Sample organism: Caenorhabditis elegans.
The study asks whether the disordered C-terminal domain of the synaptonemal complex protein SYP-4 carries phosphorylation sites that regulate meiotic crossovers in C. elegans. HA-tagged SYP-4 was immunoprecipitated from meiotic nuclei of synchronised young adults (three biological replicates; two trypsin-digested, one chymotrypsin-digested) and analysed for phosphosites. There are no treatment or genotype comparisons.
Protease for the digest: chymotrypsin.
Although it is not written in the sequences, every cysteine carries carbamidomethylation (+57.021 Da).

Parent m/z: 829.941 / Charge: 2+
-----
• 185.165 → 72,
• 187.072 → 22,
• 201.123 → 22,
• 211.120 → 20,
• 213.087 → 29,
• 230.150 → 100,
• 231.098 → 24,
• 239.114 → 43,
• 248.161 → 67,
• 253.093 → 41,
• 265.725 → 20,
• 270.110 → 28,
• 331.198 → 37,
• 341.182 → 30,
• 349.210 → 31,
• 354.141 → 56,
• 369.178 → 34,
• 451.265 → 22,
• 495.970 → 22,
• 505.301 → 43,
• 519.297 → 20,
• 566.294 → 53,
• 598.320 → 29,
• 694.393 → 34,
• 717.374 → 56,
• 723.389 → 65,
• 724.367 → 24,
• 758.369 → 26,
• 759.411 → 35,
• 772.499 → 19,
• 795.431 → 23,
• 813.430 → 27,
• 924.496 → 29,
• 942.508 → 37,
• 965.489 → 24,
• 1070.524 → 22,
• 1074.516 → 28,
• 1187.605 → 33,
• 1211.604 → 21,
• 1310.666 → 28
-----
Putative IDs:
* VITHDKTFPDGVTKT - 0.99
Modified residues: none; Molecular formula: C74H119N19O24; Bonds covered: 9 of 14; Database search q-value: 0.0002; Observed mass: 1657.867 Da; Peptide ends: one end was not made by the enzyme; Stretches of unproven order: V1-H4, P9-D10, K14-T15
Marked peaks:
-----
• 185.165 → 72 (a2),
• 187.072 → 22 (unassigned),
• 201.123 → 22 (int. VT),
• 211.120 → 20 (int. TH-CO),
• 213.087 → 29 (int. PD),
• 230.150 → 100 (y2-H2O),
• 231.098 → 24 (unassigned),
• 239.114 → 43 (int. TH),
• 248.161 → 67 (y2),
• 253.093 → 41 (int. HD),
• 265.725 → 20 (unassigned),
• 270.110 → 28 (int. PDG),
• 331.198 → 37 (y3-H2O),
• 341.182 → 30 (unassigned),
• 349.210 → 31 (y3),
• 354.141 → 56 (int. THD),
• 369.178 → 34 (int. PDGV),
• 451.265 → 22 (b4),
• 495.970 → 22 (unassigned),
• 505.301 → 43 (y5),
• 519.297 → 20 (unassigned),
• 566.294 → 53 (b5),
• 598.320 → 29 (int. PDGVTK),
• 694.393 → 34 (b6),
• 717.374 → 56 (y7),
• 723.389 → 65 (unassigned),
• 724.367 → 24 (unassigned),
• 758.369 → 26 (unassigned),
• 759.411 → 35 (unassigned),
• 772.499 → 19 (unassigned),
• 795.431 → 23 (b7),
• 813.430 → 27 (unassigned),
• 924.496 → 29 (b8-H2O),
• 942.508 → 37 (b8),
• 965.489 → 24 (y9),
• 1070.524 → 22 (unassigned),
• 1074.516 → 28 (unassigned),
• 1187.605 → 33 (unassigned),
• 1211.604 → 21 (b11),
• 1310.666 → 28 (b12)
-----